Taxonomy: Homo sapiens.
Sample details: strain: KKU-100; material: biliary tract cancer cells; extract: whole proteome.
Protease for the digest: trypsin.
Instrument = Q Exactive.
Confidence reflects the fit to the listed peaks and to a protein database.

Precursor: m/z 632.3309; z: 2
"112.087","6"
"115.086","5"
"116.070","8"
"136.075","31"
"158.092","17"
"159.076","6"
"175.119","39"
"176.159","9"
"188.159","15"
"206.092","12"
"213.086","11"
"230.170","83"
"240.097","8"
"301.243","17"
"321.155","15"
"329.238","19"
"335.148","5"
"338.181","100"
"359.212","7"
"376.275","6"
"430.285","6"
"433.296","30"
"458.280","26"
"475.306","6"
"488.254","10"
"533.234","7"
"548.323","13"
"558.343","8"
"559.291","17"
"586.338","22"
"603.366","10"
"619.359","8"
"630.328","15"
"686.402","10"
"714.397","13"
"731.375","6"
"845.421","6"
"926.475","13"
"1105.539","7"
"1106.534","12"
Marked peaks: 175.12: y1+ +R, 338.18: y2+ +Y, 329.24: b1+ +(tmt)-V, 458.28: b2+ +E, 586.34: b3+ +Q, 714.40: b4+ +Q, 926.48: b6+ +PD, 158.09: y1-NH3+, 321.16: y2-NH3+, 533.23: y4-NH3+, 301.24: a1+, 430.29: a2+, 558.34: a3+, 686.40: a4+, 213.09: internal PD, 112.09: immonium R-NH3, 136.08: immonium Y, 230.17: intact tag
Potential peptides:
#1 (tmt)-VEQQPDYR (confidence 0.99)
Modifications: a TMT 6/10/11-plex tag on the N-terminus
Elemental formula: C52[13C]4H87N14[15N]O18
Calculated monoisotopic mass: 1262.6458 Da
Precursor mass error: +1.1 ppm
Share of listed intensity explained: 67%
Source protein: Afadin (AFDN, P55196)
Protein's organism: Homo sapiens
Order not fixed by the main ion series: P5-D6